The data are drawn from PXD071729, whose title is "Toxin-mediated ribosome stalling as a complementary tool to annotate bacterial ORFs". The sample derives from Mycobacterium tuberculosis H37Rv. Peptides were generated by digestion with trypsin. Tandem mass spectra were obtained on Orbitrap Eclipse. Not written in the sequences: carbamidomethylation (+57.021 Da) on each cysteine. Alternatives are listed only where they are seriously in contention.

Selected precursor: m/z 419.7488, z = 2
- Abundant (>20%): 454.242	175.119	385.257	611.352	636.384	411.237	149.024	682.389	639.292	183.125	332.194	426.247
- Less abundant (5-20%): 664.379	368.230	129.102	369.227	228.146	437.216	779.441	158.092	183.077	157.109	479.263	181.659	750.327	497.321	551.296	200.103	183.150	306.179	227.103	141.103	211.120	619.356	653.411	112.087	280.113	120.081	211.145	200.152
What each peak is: 175.119 y1 +R | 385.257 y3 +PI | 611.352 y5 +PE | 306.179 y5^2 | 682.389 y6 +A | 228.146 b2 +RA | 454.242 b4 +PE | 551.296 b5 +P | 664.379 b6 +I | 157.109 y1-H2O | 158.092 y1-NH3 | 368.230 y3-NH3 | 211.120 b2-NH3 | 437.216 b4-NH3 | 200.152 a2 | 426.247 a4 | 636.384 a6 | 411.237 p-NH3^2 | 183.150 internal-PI-CO | 211.145 internal-PI | 227.103 internal-PE | 112.087 Imm-R-NH3
Proposed peptide: RAPEPIR
Est. probability: 0.99
Lower-ranked matches: n/a
Modifications: none | Formula: C36H63N13O10 | Calculated mass: 837.4821 Da | Explained intensity: 69% | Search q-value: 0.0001 | Source protein: Secreted protein (A4S10_00406, A0A045J2K4) | Taxon: Mycobacterium tuberculosis | Observed mass: 837.483 Da | Order not fixed by the main ion series: P3-E4